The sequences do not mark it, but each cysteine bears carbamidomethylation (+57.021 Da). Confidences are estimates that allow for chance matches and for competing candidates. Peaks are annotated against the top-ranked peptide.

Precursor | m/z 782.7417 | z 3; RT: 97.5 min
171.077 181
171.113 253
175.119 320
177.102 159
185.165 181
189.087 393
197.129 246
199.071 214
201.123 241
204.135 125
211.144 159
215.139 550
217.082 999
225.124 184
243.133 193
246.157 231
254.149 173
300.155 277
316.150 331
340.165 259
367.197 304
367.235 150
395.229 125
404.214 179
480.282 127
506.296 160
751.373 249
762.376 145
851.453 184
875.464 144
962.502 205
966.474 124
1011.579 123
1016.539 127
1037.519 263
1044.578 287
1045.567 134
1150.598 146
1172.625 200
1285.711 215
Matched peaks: 1172.625 y9, 1285.711 y10, 851.453 y14++, 217.082 b2, 316.150 b3, 199.071 b2-H2O, 189.087 a2
Candidates:
1) SEVLSESSELLQQELEELRK [90%]
Modified residues: none | Mass error: +3.0 ppm | Cleavages seen: 5 of 19 | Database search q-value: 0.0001 | Organism: Homo sapiens | Observed mass: 2345.203 Da
Probable co-eluting peptide: EIGLLADEIEIYGK [z=2] - 204.135 y2, 243.133 b2, 300.155 b3, 367.197 y3, 480.282 y4, 966.474 y8, 1037.519 y9, 1150.598 y10

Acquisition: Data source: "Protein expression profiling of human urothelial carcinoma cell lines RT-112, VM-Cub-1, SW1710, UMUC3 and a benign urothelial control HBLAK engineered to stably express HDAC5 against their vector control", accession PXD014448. Species: Homo sapiens. Cells lysed in urea/thiourea/CHAPS buffer, proteins stacked in acrylamide gel, in-gel trypsin digestion; label-free LC-MS on Ultimate 3000 RSLC with 2 h gradient and Q Exactive Plus, data-dependent top10; MaxQuant LFQ. The sample: strain: VM-CUB-1; material: cultured cells; genotype: empty vector control; health: urothelial carcinoma; medium: DMEM GlutaMAX with 10% fetal calf serum. Proteins were digested with trypsin. Fragmentation was carried out by HCD.